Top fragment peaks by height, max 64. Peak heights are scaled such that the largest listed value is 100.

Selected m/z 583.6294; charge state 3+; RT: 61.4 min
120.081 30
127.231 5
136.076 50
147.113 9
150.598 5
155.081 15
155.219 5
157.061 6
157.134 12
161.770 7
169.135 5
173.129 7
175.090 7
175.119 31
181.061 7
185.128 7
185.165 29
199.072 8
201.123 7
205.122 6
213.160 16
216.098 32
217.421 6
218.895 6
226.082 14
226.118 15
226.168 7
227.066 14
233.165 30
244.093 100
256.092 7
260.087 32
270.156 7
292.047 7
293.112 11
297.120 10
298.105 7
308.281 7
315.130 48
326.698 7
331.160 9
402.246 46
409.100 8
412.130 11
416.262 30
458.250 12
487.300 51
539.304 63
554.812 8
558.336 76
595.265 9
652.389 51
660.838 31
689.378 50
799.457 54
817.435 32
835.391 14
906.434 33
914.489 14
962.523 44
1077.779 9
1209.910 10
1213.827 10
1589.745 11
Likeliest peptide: VLYESGDAPGAMAALQR 99%
Modified residues: none | Molecular formula: C75H121N21O25S | Error: +5.7 ppm | Explained intensity: 33% | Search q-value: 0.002 | From protein: Ancillary SecYEG translocon subunit (THSYN_07555, A0A2K8U6Z9) | Position in protein: 99-115 | Species: Candidatus Thiodictyon | Measured neutral mass: 1747.866 Da
Labelled peaks: y1 at 175.119 | y3 at 416.262 | y4 at 487.300 | y5 at 558.336 | y6 at 689.378 | y8 at 817.435 | y9 at 914.489 | b2 at 213.160 | b8 at 835.391 | a2 at 185.165 | APG internal at 226.118 | SGD internal at 260.087 | immonium Y at 136.076
Looks chimeric with: NEALSGDVYFIHGGLR [z=3] - b2 at 244.093 | b3 at 315.130 | y4 at 402.246 | y5 at 539.304 | y6 at 652.389 | y7 at 799.457 | y8 at 962.523

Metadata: The sample material stems from Candidatus Thiodictyon syntrophicum str. Cad16. Recorded for this sample: strain: Cad16T; genome: GCA_002813775.1; material: cells from in situ dialysis bag culture; medium: autotrophic Pfennig's medium II; setting: Lake Cadagno chemocline, in situ. The protease here was trypsin. Fragmentation was carried out by HCD, with Q Exactive as the instrument.